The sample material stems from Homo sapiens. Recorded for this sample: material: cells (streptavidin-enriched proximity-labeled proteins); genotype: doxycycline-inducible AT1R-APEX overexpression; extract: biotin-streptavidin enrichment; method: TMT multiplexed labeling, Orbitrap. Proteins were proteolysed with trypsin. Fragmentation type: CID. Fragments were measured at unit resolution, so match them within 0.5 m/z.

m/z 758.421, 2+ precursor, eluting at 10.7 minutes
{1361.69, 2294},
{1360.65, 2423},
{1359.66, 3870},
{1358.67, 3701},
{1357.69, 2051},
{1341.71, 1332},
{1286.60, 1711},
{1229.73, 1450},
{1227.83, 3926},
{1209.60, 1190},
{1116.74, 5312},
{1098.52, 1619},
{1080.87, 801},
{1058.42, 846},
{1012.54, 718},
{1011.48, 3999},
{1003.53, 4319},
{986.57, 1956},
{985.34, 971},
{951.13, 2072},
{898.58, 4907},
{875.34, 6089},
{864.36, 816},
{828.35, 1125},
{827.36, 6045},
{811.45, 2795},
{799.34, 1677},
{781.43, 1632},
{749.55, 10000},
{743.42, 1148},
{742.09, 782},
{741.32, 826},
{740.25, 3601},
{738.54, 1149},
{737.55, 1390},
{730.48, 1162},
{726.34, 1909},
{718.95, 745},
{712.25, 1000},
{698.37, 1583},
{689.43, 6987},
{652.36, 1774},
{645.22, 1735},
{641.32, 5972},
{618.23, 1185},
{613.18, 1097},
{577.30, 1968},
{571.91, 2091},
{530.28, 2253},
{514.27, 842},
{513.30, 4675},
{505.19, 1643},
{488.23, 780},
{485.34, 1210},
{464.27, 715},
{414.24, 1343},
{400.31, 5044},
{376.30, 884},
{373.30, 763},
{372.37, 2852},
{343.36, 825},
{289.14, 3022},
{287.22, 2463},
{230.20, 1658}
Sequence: (+229.16)-GLLQGEALSEGGR
Reliability: 0.99
Close rivals: none in contention
Molecular formula: C61[13C]4H111N18[15N]O22 | Calculated mass: 1514.8256 Da | Intensity explained: 61% | Bond coverage: 10 of 12 | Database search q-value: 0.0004 | Protein match: Caskin-2 (CASKIN2, Q8WXE0) | Taxon: Homo sapiens | Order not fixed by the main ion series: S9-E10
Ions assigned: y3 (289.14) | y5 (505.19) | y6 (618.23) | y7 (689.43) | y9 (875.34) | y10 (1003.53) | y11 (1116.74) | y12 (1229.73) | b1 (287.22) | b2 (400.31) | b3 (513.30) | b4 (641.32) | b5 (698.37) | b6 (827.36) | b7 (898.58) | b8 (1011.48) | b10 (1227.83) | b12 (1341.71) | y5-NH3 (488.23) | y10-NH3 (986.57) | b10-H2O (1209.60) | a2 (372.37) | a3 (485.34) | b9 or y11-H2O (1098.52) | precursor-H2O++ (749.55) | b3 M+1 (514.27) | b6 M+1 (828.35) | b8 M+1 (1012.54)